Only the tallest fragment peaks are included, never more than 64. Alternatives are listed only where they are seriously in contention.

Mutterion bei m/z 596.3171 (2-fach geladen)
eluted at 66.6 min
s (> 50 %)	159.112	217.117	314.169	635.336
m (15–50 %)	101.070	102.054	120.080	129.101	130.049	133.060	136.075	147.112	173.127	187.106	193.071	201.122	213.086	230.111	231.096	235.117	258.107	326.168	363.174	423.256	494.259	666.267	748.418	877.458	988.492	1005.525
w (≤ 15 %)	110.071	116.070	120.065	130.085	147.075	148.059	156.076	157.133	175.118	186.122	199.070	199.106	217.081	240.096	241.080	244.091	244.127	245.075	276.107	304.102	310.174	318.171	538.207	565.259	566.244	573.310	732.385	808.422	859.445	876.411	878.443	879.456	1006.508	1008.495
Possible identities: {"SVQELPDIYK": "confident"}
Chemical formula: C54H86N12O18
Theoretical neutral mass: 1190.6183 Da
Share of listed intensity explained: 45%
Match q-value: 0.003
Protein's organism: Blautia producta
Precursor neutral mass: 1190.620 Da
Cleavage: one end was not made by the enzyme
Stretches of unproven order: S1-V2, P6-D7
Labelled peaks: 101.070 [Q immonium]; 102.054 [E immonium]; 129.101 [y1-H2O]; 130.085 [y1-NH3]; 136.075 [Y immonium]; 147.112 [y1]; 159.112 [a2]; 187.106 [b2]; 310.174 [y2]; 318.171 [y5++]; 326.168 [internal LPD]; 423.256 [y3]; 494.259 [y8-H2O++]; 635.336 [y5]; 748.418 [y6]; 859.445 [y7-H2O]; 877.458 [y7]; 988.492 [y8-NH3]; 1005.525 [y8]

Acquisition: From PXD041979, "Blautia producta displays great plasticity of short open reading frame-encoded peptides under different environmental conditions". The sample was sourced from Blautia producta ATCC 27340 = DSM 2950. Sample conditions: strain: DSM 2950; genome: CP039126; material: cells; time: exponential phase; medium: YCFA; extract: low-molecular-weight fraction, basic depletion (ACN/TEAB). Digestion protease: trypsin. The data were collected using HCD fragmentation.